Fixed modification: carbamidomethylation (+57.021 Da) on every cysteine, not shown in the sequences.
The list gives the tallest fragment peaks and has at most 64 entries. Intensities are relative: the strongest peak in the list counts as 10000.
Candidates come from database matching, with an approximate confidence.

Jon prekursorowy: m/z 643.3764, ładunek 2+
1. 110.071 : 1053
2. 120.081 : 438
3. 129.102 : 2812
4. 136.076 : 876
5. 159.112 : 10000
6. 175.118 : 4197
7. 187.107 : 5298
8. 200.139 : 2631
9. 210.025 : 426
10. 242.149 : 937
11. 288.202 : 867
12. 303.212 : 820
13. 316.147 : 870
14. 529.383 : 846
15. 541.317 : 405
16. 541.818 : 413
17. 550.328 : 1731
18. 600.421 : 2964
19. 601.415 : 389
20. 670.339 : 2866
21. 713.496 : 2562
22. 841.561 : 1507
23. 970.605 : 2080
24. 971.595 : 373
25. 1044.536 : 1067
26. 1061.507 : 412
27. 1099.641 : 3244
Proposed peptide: SVEEQLALIKR - 99%
Modified residues: none | Chemical formula: C56H100N16O18 | Error: -1.5 ppm | Matched intensity: 73% | Cleavages seen: 8 of 10 | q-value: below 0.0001 | From protein: Tyrosine--tRNA ligase (tyrS, Q88QQ2) | Residues whose order the peaks leave open: S1-V2
Identified fragments:
m/z 159.112: a2
m/z 187.107: b2
m/z 175.118: y1
m/z 1099.641: y9
m/z 600.421: y5
m/z 713.496: y6
m/z 970.605: y8
m/z 550.328: y9^2
m/z 841.561: y7
m/z 242.149: internal QL
m/z 316.147: b3
m/z 529.383: y4
m/z 303.212: y2
m/z 541.818: y9-NH3^2
m/z 541.317: y9-H2O^2

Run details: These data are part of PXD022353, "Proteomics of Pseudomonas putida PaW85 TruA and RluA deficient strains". Sampled organism(s): Pseudomonas putida KT2440. Sample conditions: strain: PaW85 (KT2440 isogenic); material: whole cells; genotype: rluA deletion; medium: M9 glucose + casamino acids; time: mid-log phase. Enzyme used for proteolysis: trypsin. Acquired on LTQ Orbitrap XL.